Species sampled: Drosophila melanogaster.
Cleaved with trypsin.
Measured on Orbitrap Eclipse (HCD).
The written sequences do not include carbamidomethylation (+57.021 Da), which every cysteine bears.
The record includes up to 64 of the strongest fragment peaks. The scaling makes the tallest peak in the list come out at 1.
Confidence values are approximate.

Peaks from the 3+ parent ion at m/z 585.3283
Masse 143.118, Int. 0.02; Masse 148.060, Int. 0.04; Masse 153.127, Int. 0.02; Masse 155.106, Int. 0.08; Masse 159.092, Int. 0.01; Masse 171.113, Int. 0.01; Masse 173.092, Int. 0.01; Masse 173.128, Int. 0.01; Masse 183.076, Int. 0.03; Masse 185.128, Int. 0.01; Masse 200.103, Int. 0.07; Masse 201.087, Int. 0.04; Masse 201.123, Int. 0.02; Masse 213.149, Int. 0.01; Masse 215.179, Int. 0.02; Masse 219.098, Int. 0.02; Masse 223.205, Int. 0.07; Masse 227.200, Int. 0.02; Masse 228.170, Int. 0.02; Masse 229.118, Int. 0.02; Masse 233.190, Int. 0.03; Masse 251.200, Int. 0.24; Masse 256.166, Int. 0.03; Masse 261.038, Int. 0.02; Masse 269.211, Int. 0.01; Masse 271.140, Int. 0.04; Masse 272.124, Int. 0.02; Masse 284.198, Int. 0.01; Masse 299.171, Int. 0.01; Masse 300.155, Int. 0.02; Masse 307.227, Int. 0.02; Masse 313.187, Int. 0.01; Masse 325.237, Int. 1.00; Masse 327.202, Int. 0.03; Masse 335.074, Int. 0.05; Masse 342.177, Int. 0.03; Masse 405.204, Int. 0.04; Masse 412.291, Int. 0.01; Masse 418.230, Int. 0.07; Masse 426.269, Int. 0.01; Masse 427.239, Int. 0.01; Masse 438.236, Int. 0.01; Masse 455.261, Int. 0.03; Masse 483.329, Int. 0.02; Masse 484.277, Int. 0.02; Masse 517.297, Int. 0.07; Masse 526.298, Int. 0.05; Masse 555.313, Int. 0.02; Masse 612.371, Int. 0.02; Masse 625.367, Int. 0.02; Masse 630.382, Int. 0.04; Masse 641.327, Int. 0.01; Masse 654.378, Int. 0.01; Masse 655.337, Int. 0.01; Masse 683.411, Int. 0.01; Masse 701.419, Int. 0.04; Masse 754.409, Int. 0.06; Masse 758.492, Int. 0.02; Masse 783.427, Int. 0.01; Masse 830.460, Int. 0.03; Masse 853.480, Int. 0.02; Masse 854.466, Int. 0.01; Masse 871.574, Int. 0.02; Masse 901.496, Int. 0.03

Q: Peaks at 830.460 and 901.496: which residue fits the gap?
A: They sit 71.036 apart, and that matches alanine (A) (residue mass 71.037).

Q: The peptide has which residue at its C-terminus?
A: That is glutamate (E).

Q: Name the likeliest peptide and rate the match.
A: AQAAIAVEVAEALVKAAE [confident]

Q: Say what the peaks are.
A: 148.060 (y(1)) | 183.076 (b(2)-NH3) | 200.103 (b(2)) | 201.087 (y(2)-H2O) | 219.098 (y(2)) | 256.166 (internal AAI) | 271.140 (b(3)) | 272.124 (y(3)-H2O) | 284.198 (internal IAV) | 300.155 (internal AVE) | 327.202 (internal AAIA) | 342.177 (b(4)) | 412.291 (internal ALVK) | 418.230 (y(4)) | 438.236 (b(5)-NH3) | 455.261 (b(5)) | 517.297 (y(5)) | 526.298 (b(6)) | 612.371 (y(6)-H2O) | 625.367 (b(7)) | 630.382 (y(6)) | 683.411 (y(7)-H2O) | 701.419 (y(7)) | 754.409 (b(8)) | 830.460 (y(8)) | 853.480 (b(9)) | 901.496 (y(9))

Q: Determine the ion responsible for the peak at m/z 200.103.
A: The peak at m/z 200.103 is the ion b(2), which here means the first 2 residues (AQ), charge 1+.

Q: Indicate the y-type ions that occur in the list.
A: y1, y2, y4, y5, y6, y7, y8 and y9.

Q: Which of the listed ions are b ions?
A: b2, b3, b4, b5, b6, b7, b8 and b9.